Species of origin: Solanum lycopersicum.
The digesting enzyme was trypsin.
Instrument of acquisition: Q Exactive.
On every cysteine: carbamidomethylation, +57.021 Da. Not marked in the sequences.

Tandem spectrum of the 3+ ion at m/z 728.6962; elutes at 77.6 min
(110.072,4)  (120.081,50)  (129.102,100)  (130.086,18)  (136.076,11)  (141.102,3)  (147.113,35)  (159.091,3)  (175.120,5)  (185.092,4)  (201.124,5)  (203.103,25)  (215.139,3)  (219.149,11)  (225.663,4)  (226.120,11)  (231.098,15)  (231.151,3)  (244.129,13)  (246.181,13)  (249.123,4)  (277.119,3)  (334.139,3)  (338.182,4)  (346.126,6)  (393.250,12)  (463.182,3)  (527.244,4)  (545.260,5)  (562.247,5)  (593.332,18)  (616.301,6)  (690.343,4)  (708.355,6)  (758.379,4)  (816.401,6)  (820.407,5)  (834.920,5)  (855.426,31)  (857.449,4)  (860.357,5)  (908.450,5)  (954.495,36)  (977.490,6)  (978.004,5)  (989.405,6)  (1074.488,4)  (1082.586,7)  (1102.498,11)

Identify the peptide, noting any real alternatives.
TEDKAAEDELKVFDAEFVK [almost certain, 99%]

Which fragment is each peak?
{"120.081": "Imm-F", "129.102": "y1-H2O", "130.086": "y1-NH3", "147.113": "y1", "203.103": "a2", "231.098": "b2", "244.129": "DK internal", "246.181": "y2", "249.123": "EF-CO internal", "277.119": "EF internal", "334.139": "FDA internal", "346.126": "b3", "393.250": "y3", "463.182": "FDAE internal", "527.244": "b5-H2O", "545.260": "b5", "593.332": "y5", "616.301": "b6", "690.343": "y6-H2O", "708.355": "y6", "820.407": "y14(2+)", "855.426": "y7", "860.357": "b8", "954.495": "y8", "977.490": "y17(2+)", "989.405": "b9", "1082.586": "y9", "1102.498": "b10"}

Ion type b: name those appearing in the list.
b2, b3, b5, b6, b8, b9 and b10.

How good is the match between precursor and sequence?
The theoretical m/z is 728.6951, which gives an error of +1.5 ppm.